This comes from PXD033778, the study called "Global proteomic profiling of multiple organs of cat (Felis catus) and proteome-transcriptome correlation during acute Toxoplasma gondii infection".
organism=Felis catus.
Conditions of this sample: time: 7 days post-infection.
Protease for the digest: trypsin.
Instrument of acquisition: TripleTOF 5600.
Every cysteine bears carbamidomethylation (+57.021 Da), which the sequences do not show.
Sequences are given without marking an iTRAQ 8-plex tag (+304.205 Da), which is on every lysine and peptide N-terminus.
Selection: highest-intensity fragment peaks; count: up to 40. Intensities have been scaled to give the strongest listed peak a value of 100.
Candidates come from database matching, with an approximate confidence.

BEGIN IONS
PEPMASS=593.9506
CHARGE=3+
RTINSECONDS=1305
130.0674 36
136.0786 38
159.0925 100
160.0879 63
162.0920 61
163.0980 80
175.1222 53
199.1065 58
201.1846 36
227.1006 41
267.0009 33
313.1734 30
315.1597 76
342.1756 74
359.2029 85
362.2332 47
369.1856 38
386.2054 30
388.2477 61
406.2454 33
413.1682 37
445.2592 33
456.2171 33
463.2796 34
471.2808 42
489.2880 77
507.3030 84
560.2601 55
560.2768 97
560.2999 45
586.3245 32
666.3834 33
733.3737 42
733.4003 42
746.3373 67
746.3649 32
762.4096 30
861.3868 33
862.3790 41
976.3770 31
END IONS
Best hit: TTPEADDWSNPSR, probability 0.99
Mods: only the fixed ones; Molecular formula: C68[13C]7H114N21[15N]O28; Theoretical neutral mass: 1778.8378 Da; Intensity explained: 38%; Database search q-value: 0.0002; Protein: Protein-serine/threonine kinase (PDK3, A0ABI7YB08); Stretches of unproven order: T1-T2, P3-E4, A5-D6, S9-N10, P11-S12
Assigned peaks: y1 (175.1222) | y3 (359.2029) | y5 (560.2768) | y6 (746.3649) | y7 (861.3868) | b2 (507.3030) | b4 (733.4003) | y3-NH3 (342.1756) | y4-NH3 (456.2171) | b2-H2O (489.2880) | internal-PEAD (413.1682) | immonium W (159.0925)